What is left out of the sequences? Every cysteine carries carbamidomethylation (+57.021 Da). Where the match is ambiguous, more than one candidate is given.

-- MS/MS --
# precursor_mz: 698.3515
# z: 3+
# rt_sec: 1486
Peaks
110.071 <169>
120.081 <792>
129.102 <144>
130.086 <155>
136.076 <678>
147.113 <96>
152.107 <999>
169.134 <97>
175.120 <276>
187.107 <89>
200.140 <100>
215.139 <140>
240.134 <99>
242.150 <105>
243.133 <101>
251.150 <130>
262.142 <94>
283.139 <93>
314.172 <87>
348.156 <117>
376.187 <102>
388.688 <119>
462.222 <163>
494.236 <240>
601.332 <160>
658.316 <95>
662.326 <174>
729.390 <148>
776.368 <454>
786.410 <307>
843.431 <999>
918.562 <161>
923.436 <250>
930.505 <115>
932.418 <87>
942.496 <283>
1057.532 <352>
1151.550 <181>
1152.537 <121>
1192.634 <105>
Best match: LHGGEPANFLDVGGGATK(cr)ER
Conf.: high
Share of listed intensity explained: 60%
Bond coverage: 12 of 19
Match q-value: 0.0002
From protein: Succinate--CoA ligase [ADP-forming] subunit beta (sucC, P0A838)
Stretches of unproven order: L1-H2, G3-E5, P6-A7, G15-A16, T17-E19
Ion assignments: 110.071: imm. H | 120.081: imm. F | 175.120: y1 | 251.150: b2 | 283.139: int PAN | 376.187: int FLD | 388.688: b8^2 | 462.222: b9^2 | 494.236: b5 | 601.332: y4 | 658.316: int PANFLD | 662.326: b7 | 729.390: y6 | 776.368: b8 | 786.410: y7 | 843.431: y8 | 923.436: b9 | 942.496: y9 | 1057.532: y10 | 1151.550: b11

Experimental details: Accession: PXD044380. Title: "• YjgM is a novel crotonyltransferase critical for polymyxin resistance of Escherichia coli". Species of origin: Escherichia coli. Whole-cell protein digested with trypsin; crotonyl-lysine peptides enriched with anti-crotonyl resin; nanoLC on a 15 cm C18 column with a 40 min gradient; NSI Q Exactive Plus MS/MS. The sample: material: whole-cell protein; genotype: wild type; extract: crotonyl-lysine peptide enrichment. Peptides were produced with trypsin as the protease. Which fragmentation method? HCD.